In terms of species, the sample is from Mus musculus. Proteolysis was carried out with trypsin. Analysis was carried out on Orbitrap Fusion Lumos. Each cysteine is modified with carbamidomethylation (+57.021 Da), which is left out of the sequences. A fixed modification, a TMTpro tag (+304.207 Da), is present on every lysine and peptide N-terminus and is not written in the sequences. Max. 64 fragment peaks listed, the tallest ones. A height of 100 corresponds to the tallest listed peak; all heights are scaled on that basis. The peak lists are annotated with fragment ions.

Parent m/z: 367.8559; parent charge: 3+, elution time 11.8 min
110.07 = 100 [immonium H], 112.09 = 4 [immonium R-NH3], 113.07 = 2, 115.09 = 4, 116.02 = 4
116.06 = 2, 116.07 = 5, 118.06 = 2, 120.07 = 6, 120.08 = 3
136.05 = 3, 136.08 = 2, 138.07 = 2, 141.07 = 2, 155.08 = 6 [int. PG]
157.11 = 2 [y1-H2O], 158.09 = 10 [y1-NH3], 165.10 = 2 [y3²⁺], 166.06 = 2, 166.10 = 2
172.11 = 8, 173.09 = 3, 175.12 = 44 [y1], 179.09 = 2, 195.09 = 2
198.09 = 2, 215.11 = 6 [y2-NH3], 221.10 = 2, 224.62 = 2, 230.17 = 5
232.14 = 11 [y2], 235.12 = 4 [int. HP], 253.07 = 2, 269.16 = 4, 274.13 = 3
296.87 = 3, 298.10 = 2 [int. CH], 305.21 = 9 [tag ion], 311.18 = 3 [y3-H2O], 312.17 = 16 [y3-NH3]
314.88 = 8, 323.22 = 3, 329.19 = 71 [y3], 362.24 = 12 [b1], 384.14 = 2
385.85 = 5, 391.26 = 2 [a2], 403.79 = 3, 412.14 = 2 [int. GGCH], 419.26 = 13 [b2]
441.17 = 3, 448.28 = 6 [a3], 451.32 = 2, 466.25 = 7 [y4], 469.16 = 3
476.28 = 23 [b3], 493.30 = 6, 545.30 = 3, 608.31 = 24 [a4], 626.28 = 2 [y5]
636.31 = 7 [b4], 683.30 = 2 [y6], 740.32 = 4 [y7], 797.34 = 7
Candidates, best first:
  GGGCHPGR | almost certain, 99%
Modified residues: only the fixed ones
Formula: C38[13C]7H73N15[15N]2O13S
Calculated monoisotopic mass: 1100.5470 Da
Mass error: -1.0 ppm
Bonds covered: 7 of 7
Protein: Armadillo repeat-containing X-linked protein 1 (Armcx1, Q9CX83)
Taxon: Mus musculus
Neutral mass: 1100.546 Da